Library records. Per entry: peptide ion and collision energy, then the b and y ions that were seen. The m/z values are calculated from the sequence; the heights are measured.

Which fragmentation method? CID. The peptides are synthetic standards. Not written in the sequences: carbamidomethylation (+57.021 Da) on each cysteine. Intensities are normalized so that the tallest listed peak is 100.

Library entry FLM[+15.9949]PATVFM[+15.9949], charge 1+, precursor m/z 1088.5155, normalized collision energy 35
313.122 4 y2
408.195 7 b3
412.190 1 y3
505.248 1 b4
513.238 4 y4
576.285 12 b5
584.275 1 y5
677.333 13 b6
681.328 100 y6
776.401 71 b7
828.363 28 y7
923.470 45 b8

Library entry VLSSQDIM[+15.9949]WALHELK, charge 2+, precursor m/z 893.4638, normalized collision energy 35
260.197 12 y2
300.192 4 b3
387.224 4 b4
389.239 24 y3
515.282 4 b5
522.271 10 y8++
526.298 99 y4
578.813 9 y9++
630.309 7 b6
636.326 14 y10++
639.382 83 y5
699.348 24 b12++
700.356 24 y11++
710.420 75 y6
743.393 16 b7
743.872 16 y12++
763.869 20 b13++
820.411 45 b14++
843.930 44 y14++
896.499 10 y7
1043.534 100 y8
1076.508 15 b9
1147.545 12 b10
1156.618 61 y9
1260.629 4 b11
1271.645 52 y10
1397.688 9 b12
1399.704 17 y11
1486.736 2 y12
1526.731 5 b13
1573.768 8 y13
1639.815 6 b14

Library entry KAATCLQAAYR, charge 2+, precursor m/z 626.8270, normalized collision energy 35
200.139 20 b2
271.176 6 b3
323.173 1 b6++
338.182 14 y2
372.224 6 b4
387.202 1 b7++
409.219 15 y3
422.721 2 b8++
441.219 3 y7++
458.239 1 b9++
480.257 27 y4
491.742 1 y8++
527.261 6 y9++
532.255 7 b5
539.771 2 b10++
562.779 2 y10++
608.315 40 y5
645.339 10 b6
721.399 30 y6
773.397 9 b7
844.435 10 b8
881.430 51 y7
915.472 10 b9
982.477 52 y8
1053.515 100 y9
1078.535 9 b10
1124.552 81 y10

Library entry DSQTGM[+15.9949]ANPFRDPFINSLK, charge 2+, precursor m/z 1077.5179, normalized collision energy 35
347.229 2 y3
432.173 1 b4
461.272 7 y4
489.194 1 b5
545.306 1 y9++
574.356 5 y5
611.269 1 b11++
636.229 2 b6
667.367 1 y11++
668.783 1 b12++
707.266 1 b7
717.309 1 b13++
721.424 2 y6
724.388 1 y12++
759.907 4 y13++
790.844 2 b14++
818.477 100 y7
821.309 3 b8
833.424 2 y14++
847.386 3 b15++
861.935 4 y15++
904.407 2 b16++
912.459 4 y16++
918.362 1 b9
933.504 6 y8
947.923 4 b17++
976.488 4 y17++
1004.465 6 b18++
1020.004 42 y18++
1065.431 1 b10
1089.605 1 y9
1221.532 10 b11
1236.674 1 y10
1333.726 13 y11
1336.559 81 b12
1433.611 1 b13
1447.769 4 y12
1518.806 2 y13
1580.680 4 b14
1665.842 1 y14
1693.764 8 b15
1722.863 1 y15
1807.807 3 b16
1823.911 1 y16
1894.839 1 b17

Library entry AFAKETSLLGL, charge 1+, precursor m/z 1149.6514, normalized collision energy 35
415.292 1 y4
418.245 2 b4
502.324 1 y5
547.287 7 b5
603.371 1 y6
648.335 9 b6
732.414 1 y7
735.367 6 b7
848.451 33 b8
860.509 7 y8
931.546 4 y9
961.535 100 b9
1018.557 33 b10
1078.614 1 y10

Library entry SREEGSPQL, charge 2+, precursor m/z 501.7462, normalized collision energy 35
244.140 6 b2
260.160 6 y2
280.127 1 b5++
357.213 59 y3
372.170 10 b7++
373.183 6 b3
436.199 100 b8++
444.245 10 y4
458.230 2 y8++
501.267 1 y5
559.247 4 b5
630.309 1 y6
646.279 72 b6
743.332 6 b7
759.352 2 y7
871.390 26 b8
915.453 1 y8

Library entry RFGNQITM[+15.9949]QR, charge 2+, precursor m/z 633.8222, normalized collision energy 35
303.178 18 y2
304.177 13 b2
361.198 12 b3
409.219 5 b7++
450.213 12 y3
475.241 27 b4
482.737 6 b8++
551.261 25 y4
555.772 12 y9++
664.345 13 y5
716.384 100 b6
792.403 7 y6
817.432 68 b7
906.446 5 y7
963.468 20 y8
964.467 42 b8
1092.526 46 b9
1110.536 53 y9

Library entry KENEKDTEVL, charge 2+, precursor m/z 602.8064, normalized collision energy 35
231.170 9 y2
258.145 2 b2
315.166 1 b5++
360.213 1 y3
372.188 2 b3
417.216 1 y7++
423.204 4 b7++
461.261 4 y4
474.238 3 y8++
487.725 13 b8++
501.230 11 b4
537.259 100 b9++
538.759 1 y9++
576.288 2 y5
629.325 7 b5
704.383 4 y6
744.352 9 b6
833.425 1 y7
845.400 3 b7
947.468 6 y8
974.443 13 b8
1073.511 2 b9
1076.511 10 y9

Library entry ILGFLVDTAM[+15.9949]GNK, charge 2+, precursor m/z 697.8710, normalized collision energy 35
227.175 9 b2
261.156 2 y2
284.197 8 b3
318.177 18 y3
319.152 2 y6++
426.200 2 y8++
431.265 31 b4
465.213 12 y4
482.742 2 y9++
536.250 12 y5
544.349 30 b5
556.276 1 y10++
584.787 19 y11++
637.297 20 y6
641.329 21 y12++
643.418 55 b6
752.324 93 y7
758.445 15 b7
851.393 100 y8
859.492 6 b8
930.529 9 b9
964.477 63 y9
1077.565 17 b10
1111.545 9 y10
1134.586 8 b11
1168.567 62 y11
1248.629 17 b12
1281.651 2 y12

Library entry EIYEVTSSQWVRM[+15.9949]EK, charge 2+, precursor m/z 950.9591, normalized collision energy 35
276.155 2 y2
406.197 6 b3
423.191 11 y3
535.240 25 b4
540.269 3 y8++
579.292 43 y4
583.785 3 y9++
634.308 27 b5
634.309 27 y10++
678.360 24 y5
683.843 35 y11++
735.356 11 b6
739.867 8 b12++
748.364 25 y12++
813.385 7 b13++
822.388 10 b7
829.896 62 y13++
864.440 42 y6
877.906 10 b14++
886.438 50 y14++
992.498 24 y7
1037.479 9 b9
1079.530 34 y8
1166.562 53 y9
1223.558 23 b10
1267.610 100 y10
1322.626 15 b11
1366.678 27 y11
1478.727 34 b12
1495.721 9 y12
1625.763 9 b13
1658.784 4 y13
1754.805 18 b14

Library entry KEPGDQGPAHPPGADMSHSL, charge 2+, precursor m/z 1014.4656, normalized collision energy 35
355.198 1 b3
356.193 3 y3
412.219 1 b4
443.225 2 y4
506.232 1 y10++
509.241 2 b10++
527.246 13 b5
574.265 8 y5
606.294 1 b12++
610.280 1 y12++
655.305 2 b6
670.323 1 b14++
687.317 1 y14++
689.292 3 y6
712.326 4 b7
751.346 4 y15++
760.329 21 y7
793.357 7 b16++
809.379 2 b8
817.351 14 y8
836.873 1 b17++
837.370 2 y17++
880.416 8 b9
885.897 100 y18++
905.402 14 b18++
914.404 11 y9
948.918 14 b19++
950.418 14 y19++
1011.456 1 y10
1017.475 2 b10
1114.528 3 b11
1148.515 5 y11
1211.580 1 b12
1219.552 1 y12
1268.602 1 b13
1316.605 8 y13
1339.639 2 b14
1373.627 5 y14
1454.666 13 b15
1501.685 4 y15
1585.706 2 b16
1616.712 1 y16
1672.738 1 b17
1673.734 1 y17
1770.786 2 y18
1899.829 1 y19